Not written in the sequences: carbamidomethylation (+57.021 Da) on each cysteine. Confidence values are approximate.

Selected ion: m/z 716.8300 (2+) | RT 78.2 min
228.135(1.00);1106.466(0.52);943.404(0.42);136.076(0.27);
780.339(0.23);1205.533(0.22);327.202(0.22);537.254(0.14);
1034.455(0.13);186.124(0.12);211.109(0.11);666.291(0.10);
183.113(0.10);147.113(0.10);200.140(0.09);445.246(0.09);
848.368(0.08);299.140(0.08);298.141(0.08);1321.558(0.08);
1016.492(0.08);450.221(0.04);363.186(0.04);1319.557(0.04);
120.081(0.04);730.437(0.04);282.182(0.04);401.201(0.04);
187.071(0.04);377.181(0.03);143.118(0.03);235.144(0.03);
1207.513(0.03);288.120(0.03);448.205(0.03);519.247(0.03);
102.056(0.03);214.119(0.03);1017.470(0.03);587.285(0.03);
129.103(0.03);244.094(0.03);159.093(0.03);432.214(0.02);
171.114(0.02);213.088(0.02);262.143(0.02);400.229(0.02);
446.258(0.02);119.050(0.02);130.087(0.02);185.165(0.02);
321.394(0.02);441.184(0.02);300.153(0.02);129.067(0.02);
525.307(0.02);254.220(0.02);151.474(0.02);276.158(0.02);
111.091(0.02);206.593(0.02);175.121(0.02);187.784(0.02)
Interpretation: INVYYNESSSQ[Deamidated]K, near certain
PTMs: deamidation on Q11 | Calculated monoisotopic mass: 1431.6518 Da | Backbone bonds with an ion: 10 of 11 | Protein's organism: Homo sapiens | Neutral mass: 1431.645 Da
Annotated peaks: 228.135 is b2, 1106.466 is y9, 943.404 is y8, 136.076 is imm. Y, 780.339 is y7, 1205.533 is y10, 327.202 is b3, 537.254 is y5, 186.124 is internal NV-28, 211.109 is b2-17, 666.291 is y6, 147.113 is y1, 200.140 is a2, 450.221 is y4, 363.186 is y3, 377.181 is internal NVY, 519.247 is y5-18, 102.056 is imm. E, 214.119 is internal NV, 129.103 is y1-18, 244.094 is internal NE, 432.214 is y4-18, 130.087 is y1-17, 276.158 is y2

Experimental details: The sample is from Homo sapiens. The sample: material: cells; extract: HLA class I bound peptides (immunoprecipitation); fraction: SCX fraction 1. Fragmentation technique: HCD.